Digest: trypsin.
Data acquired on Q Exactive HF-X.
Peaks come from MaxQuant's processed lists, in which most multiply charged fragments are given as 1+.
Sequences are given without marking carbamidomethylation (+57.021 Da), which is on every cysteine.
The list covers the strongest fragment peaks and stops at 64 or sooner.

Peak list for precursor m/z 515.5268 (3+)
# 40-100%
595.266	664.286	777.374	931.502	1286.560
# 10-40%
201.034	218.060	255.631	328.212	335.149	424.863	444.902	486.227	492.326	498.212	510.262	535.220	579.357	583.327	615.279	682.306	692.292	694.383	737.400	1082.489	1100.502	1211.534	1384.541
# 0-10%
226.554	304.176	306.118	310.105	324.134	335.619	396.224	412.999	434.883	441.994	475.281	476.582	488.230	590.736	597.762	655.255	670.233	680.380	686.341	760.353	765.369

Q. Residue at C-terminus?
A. Residue: arginine (R).

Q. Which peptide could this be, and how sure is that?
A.
* CGEEGHLS(ph)PYCR: 0.99

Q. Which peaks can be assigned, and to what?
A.
* 335.149 = y2 +CR
* 498.212 = y3 +Y
* 595.266 = y4 +P
* 535.220 = y8++
* 1384.541 = y11 +GEE
* 218.060 = b2 +CG
* 670.233 = b6
* 335.619 = b6++
* 664.286 = y5-H3PO4
* 777.374 = y6-H3PO4
* 486.227 = y8-H3PO4++
* 1100.502 = y9-H3PO4
* 590.736 = y9-H2O++
* 615.279 = y10-H3PO4++
* 655.255 = y10-H2O++
* 1286.560 = y11-H3PO4
* 324.134 = int. EGH

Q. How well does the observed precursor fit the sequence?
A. The expected m/z is 515.5268, making the error 0.0 ppm.

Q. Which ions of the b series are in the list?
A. b2 and b6.